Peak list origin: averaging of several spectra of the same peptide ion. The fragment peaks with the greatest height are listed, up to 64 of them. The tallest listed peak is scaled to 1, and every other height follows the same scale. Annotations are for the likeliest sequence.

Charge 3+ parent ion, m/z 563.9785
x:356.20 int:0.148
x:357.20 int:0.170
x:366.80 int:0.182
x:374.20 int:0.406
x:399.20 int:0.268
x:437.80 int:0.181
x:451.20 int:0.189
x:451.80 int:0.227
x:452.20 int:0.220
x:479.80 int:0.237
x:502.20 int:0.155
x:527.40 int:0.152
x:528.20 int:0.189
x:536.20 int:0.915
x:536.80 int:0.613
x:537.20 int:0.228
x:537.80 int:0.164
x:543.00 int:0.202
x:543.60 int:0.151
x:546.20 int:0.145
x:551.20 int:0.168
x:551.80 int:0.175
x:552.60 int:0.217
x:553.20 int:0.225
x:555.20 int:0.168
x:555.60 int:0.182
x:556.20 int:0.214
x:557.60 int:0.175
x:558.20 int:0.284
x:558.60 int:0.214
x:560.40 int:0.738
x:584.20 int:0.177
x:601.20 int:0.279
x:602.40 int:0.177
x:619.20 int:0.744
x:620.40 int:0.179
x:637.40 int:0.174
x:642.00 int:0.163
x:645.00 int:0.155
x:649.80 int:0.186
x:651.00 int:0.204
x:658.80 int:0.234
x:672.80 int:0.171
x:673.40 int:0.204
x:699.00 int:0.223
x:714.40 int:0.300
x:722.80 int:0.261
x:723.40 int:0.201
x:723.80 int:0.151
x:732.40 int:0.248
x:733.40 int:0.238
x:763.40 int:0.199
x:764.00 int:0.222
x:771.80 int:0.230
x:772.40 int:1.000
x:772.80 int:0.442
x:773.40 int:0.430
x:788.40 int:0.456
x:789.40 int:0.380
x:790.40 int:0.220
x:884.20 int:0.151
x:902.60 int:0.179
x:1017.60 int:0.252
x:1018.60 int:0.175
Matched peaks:
y3 +QVK: 374.20
y4 +W: 560.40
y5 +L: 673.40
y6 +D: 788.40
y7^2 +L: 451.20
y8^2 +G: 479.80
y9^2 +L: 536.20
b6: 619.20
b7 +L: 732.40
b7^2: 366.80
b10 +GLD: 1017.60
b12^2 +LW: 658.80
b13^2 +Q: 722.80
b14^2 +V: 772.80
y3-H2O: 356.20
y3-NH3: 357.20
b5-H2O: 502.20
b10 M+1: 1018.60
Call: FDSIGVLGLDLWQVK
ID confidence: confident, 99%
Molecular formula: C80H124N18O22; Explained intensity: 36%; Order taken from the database: F1-V6

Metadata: The sample was taken from Danio rerio. Fragmented using CID. Fragments were measured at unit resolution, so match them within 0.5 m/z.